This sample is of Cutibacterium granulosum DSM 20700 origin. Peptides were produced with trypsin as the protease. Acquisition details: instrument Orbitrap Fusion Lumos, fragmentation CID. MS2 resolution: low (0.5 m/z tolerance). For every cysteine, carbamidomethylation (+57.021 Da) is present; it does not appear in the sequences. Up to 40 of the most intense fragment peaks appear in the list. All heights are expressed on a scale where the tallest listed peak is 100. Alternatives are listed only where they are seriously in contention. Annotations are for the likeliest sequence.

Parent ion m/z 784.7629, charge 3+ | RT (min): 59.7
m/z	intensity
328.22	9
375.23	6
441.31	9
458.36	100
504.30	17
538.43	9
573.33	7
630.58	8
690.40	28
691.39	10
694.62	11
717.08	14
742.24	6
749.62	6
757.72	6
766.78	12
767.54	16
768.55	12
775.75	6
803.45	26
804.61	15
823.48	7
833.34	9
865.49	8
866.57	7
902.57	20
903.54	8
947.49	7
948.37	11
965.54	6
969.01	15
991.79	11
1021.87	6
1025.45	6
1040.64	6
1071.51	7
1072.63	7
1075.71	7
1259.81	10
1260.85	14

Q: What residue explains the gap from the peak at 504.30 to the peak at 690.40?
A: Difference 186.10, in line with tryptophan (W) (residue mass 186.08).

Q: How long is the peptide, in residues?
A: 19 residues in total.

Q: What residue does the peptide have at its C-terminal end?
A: Arginine, i.e. R.

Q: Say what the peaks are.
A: [(375.23, "y3"), (504.30, "y4"), (690.40, "y5"), (803.45, "y6"), (902.57, "y7"), (1259.81, "y10"), (630.58, "y10++"), (694.62, "y11++"), (865.49, "y14++"), (991.79, "y16++"), (965.54, "b8"), (775.75, "b13++"), (947.49, "b8-H2O"), (538.43, "b9-H2O++"), (717.08, "b12-H2O++"), (691.39, "y5 13C"), (804.61, "y6 13C"), (903.54, "y7 13C")]

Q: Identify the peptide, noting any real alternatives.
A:
* EIKHDLNDKPFLVIWEVTR: high, 99%

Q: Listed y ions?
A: y3, y4, y5, y6, y7, y10, y11, y14 and y16.

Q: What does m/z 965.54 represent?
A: m/z 965.54 corresponds to b8, i.e. the first 8 residues (EIKHDLND), charge 1+.